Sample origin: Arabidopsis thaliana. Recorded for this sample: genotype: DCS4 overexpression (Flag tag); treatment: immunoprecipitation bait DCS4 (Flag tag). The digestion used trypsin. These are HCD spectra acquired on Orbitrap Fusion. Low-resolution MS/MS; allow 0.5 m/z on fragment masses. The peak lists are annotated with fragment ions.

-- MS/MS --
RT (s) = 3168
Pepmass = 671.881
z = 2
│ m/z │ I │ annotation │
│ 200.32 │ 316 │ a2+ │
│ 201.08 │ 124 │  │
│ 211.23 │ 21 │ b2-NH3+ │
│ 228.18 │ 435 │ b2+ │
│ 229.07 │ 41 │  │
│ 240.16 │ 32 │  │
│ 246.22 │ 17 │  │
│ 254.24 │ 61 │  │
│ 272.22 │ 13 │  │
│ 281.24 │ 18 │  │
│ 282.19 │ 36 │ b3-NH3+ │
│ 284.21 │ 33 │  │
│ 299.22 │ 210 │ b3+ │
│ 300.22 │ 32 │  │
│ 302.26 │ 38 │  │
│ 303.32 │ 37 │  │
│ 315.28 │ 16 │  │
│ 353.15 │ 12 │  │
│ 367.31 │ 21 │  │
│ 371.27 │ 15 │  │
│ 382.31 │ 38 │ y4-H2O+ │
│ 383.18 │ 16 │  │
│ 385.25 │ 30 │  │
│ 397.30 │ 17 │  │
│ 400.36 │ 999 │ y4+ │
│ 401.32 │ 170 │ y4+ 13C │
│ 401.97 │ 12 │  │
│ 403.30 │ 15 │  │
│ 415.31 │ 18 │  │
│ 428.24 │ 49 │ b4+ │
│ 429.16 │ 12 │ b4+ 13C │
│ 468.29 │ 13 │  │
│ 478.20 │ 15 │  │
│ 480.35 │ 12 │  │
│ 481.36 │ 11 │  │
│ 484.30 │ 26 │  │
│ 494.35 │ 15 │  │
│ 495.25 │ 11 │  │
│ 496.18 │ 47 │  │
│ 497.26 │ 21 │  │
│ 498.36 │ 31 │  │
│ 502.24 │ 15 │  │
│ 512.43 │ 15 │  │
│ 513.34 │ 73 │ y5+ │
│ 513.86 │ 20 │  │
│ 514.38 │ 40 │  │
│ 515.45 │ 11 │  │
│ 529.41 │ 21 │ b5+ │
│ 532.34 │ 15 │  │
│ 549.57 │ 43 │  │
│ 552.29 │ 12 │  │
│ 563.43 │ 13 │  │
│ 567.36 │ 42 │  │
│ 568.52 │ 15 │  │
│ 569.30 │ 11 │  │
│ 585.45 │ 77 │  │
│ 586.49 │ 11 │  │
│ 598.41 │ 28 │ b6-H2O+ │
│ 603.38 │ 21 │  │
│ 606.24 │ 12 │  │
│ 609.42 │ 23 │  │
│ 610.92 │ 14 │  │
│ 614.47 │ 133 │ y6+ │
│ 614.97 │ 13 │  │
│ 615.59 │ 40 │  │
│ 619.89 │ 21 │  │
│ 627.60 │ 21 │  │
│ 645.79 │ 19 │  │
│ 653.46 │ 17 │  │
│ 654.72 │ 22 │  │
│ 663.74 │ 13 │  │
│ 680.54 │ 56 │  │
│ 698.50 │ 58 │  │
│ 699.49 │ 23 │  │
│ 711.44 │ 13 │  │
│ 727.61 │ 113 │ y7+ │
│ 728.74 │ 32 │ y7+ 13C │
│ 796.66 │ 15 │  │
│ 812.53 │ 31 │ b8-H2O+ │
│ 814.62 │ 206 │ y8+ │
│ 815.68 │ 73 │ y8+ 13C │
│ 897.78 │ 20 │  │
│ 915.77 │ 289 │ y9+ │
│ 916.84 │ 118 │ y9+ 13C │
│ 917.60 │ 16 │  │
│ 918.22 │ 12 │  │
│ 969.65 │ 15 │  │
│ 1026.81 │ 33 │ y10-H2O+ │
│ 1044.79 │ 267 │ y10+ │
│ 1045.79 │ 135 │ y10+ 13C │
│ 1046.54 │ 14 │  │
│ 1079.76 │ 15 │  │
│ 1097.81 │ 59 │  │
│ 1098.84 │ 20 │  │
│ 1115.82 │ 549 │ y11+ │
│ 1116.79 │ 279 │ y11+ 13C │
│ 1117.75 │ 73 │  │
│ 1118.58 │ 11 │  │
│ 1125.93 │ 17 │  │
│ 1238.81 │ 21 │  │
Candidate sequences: {"NIAETSLTIPGVK": 0.99}
Mods: none; Molecular formula: C59H103N15O20; Calculated monoisotopic mass: 1341.7504 Da; Matched intensity: 72%; Bond coverage: 8 of 12; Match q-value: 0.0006; Order not shown by the fragments: N1-I2, P10-K13